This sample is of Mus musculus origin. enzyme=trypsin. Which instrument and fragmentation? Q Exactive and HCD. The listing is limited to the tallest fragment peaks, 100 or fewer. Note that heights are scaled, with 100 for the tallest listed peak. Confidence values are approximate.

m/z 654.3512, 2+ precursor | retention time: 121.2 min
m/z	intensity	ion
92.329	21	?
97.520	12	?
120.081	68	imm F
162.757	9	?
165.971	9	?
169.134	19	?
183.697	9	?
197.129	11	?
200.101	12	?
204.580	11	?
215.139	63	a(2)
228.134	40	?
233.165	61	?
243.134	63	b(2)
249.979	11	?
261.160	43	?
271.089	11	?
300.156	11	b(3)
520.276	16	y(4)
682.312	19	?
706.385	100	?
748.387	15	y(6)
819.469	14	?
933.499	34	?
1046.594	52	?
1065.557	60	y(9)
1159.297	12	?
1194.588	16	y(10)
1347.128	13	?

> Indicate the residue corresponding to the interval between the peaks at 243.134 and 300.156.
A gap of 57.022 fits glycine (G), residue mass 57.021.

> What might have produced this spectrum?
IEGFLDIMEIK
Confidence in the match: confident
Also possible: nothing close